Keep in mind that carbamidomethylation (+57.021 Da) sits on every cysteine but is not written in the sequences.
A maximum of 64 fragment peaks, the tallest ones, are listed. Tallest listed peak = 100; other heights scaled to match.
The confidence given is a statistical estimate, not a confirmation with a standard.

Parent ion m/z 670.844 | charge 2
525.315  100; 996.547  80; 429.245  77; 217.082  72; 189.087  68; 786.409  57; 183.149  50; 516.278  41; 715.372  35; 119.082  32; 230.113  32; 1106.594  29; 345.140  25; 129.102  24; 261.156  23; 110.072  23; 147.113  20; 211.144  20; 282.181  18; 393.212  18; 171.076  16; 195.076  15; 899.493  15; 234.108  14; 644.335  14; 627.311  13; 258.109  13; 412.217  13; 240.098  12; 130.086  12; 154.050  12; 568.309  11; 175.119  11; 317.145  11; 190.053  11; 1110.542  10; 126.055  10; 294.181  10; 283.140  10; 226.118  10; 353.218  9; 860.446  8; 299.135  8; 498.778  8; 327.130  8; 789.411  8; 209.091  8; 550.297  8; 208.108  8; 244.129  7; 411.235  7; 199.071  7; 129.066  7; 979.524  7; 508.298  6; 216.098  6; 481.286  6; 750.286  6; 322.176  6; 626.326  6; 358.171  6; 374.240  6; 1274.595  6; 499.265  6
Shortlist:
1. SEQPIAAQSPANK (secure, 99%)
Mods: none | Molecular formula: C56H93N17O21 | Theoretical neutral mass: 1339.6732 Da | Share of listed intensity explained: 69% | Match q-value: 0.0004 | Measured neutral mass: 1339.673 Da
Peak assignments: y1 (147.113), y2 (261.156), y4 (429.245), y5 (516.278), y6 (644.335), y7 (715.372), y8 (786.409), y9 (899.493), y10 (996.547), y10²⁺ (498.778), b2 (217.082), b3 (345.140), y1-H2O (129.102), y1-NH3 (130.086), y2-NH3 (244.129), y4-H2O (411.235), y4-NH3 (412.217), y6-NH3 (627.311), y10-NH3 (979.524), y11-H2O (1106.594), b2-H2O (199.071), b3-H2O (327.130), a2 (189.087), a3 (317.145), int. PI-CO (183.149), int. PI (211.144), int. QS (216.098), int. QP (226.118), int. EQ-CO (230.113), int. EQ-H2O (240.098), int. EQ (258.109), int. PIA (282.181), int. PAN (283.140), int. PIAA (353.218), int. AAQS (358.171), int. PIAAQS (568.309)

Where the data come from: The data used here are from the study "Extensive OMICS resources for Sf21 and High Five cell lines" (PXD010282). The study's record names Spodoptera frugiperda and Trichoplusia ni. Conditions of this sample: strain: Sf21; material: cells; extract: tryptic peptides, high pH reversed-phase prefractionated; method: MaxQuant Andromeda peak list, HCD FTMS. Protein digestion was performed with trypsin. Peaks come from MaxQuant's processed lists, in which most multiply charged fragments are given as 1+.